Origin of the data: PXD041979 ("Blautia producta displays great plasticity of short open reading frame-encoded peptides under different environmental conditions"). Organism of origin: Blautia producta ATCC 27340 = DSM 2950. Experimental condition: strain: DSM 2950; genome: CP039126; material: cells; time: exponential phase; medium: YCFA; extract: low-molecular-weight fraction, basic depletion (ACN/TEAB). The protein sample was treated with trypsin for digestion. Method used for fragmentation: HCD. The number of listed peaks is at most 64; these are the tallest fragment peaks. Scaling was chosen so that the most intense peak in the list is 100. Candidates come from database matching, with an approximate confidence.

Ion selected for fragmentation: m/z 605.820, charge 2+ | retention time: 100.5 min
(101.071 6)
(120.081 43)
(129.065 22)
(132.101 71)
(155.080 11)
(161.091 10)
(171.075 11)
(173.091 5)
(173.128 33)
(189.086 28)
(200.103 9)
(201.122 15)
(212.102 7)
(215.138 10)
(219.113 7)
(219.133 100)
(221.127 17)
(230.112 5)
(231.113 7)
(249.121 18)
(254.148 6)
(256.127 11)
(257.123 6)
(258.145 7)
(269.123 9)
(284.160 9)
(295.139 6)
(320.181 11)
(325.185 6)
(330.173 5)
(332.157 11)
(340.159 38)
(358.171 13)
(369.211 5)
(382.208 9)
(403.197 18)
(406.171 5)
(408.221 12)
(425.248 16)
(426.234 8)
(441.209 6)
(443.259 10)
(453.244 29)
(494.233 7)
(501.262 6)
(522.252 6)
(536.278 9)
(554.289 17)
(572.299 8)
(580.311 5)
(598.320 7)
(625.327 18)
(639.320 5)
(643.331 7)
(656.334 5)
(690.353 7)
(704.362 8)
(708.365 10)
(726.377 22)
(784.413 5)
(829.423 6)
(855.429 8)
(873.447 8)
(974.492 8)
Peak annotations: y1 +L at 132.101; y2 +S at 219.133; y3 +T at 320.181; b2 +AG at 129.065; b3 +A at 200.103; b4 +G at 257.123; b5 +T at 358.171; b7 +IT at 572.299; b8 +A at 643.331; y2-H2O at 201.122; b5-H2O at 340.159; b6-H2O at 453.244; b7-H2O at 554.289; b8-H2O at 625.327; b9-H2O at 726.377; b10-H2O at 873.447; b11-H2O at 974.492; a2 at 101.071; a5 at 330.173; internal TA-H2O at 155.080; internal TS-CO at 161.091; internal TS-H2O at 171.075; internal TA at 173.091; internal TS at 189.086; internal AGT-H2O at 212.102; internal TI at 215.138; internal TF-CO at 221.127; internal AGT at 230.112; internal TF-H2O at 231.113; internal TF at 249.121; imm. F at 120.081
Peptide: AGAGTITATFTSL
Reliability: 99%
Alternatives: none found
Mods: none; Calculated mass: 1209.6241 Da; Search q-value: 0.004; Protein: LPXTG cell wall anchor domain-containing protein (GXM18_00980, A0ABX6JG19); Protein positions: 134-146; Protein's organism: Blautia producta; Observed mass: 1209.625 Da; Specificity: one end was not made by the enzyme; Order not shown by the fragments: A1-G2, I6-T7, T9-F10